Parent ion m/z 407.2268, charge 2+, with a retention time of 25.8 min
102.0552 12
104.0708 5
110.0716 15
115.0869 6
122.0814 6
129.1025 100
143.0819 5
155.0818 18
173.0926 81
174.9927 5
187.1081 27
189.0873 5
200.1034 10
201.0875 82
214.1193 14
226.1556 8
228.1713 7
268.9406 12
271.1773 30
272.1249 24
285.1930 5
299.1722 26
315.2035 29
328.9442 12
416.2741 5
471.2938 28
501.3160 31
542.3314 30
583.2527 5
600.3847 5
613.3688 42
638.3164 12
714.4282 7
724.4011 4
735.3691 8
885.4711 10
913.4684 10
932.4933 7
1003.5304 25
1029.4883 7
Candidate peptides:
1) AEAAGVKPA (confident, 99%)
Chemical formula: C35H60N10O12 | Explained intensity: 54% | Protein match: Ankyrin repeat and SAM domain-containing protein 1A (ANKS1A, Q92625) | Location: 391-399 | Taxon: Homo sapiens | Measured neutral mass: 812.439 Da | Stretches of unproven order: A1-E2, G5-V6
Peak assignments: 201.09 is b2, 173.09 is a2, 613.37 is y7, 542.33 is y6, 315.20 is y3, 471.29 is y5, 187.11 is y2, 299.17 is int. AAGV, 272.12 is b3, 102.06 is immonium E, 200.10 is int. AAG, 226.16 is int. KP, 228.17 is int. VK, 115.09 is int. AA-CO, 143.08 is int. AA, 285.19 is int. GVK, 724.40 is b8

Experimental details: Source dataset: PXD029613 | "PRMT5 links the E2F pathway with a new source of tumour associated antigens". The origin of the sample is Homo sapiens. Sample details: strain: HCT116; material: colon cancer cells. Digestion protocol: none (no protease). These spectra were measured on Orbitrap Fusion Lumos.